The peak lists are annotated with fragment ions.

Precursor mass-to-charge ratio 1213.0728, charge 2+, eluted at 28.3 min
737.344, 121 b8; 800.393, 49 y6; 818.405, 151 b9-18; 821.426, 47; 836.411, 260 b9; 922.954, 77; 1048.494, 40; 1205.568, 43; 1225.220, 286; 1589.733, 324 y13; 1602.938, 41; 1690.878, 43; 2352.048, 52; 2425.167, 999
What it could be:
  GATSISGYVPAGTWYNLFDYSR (confidence 60%)

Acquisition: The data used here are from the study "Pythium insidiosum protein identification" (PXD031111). Material from Pythium sp. PV So7 was analysed. Experimental condition: strain: Pi-S; material: cell-free culture filtrate; medium: Sabouraud dextrose broth; time: 7 days; treatment: 37 °C (body temperature). Digestion was done with trypsin. Tandem mass spectra were obtained on Bruker Daltonics micrOTOF series.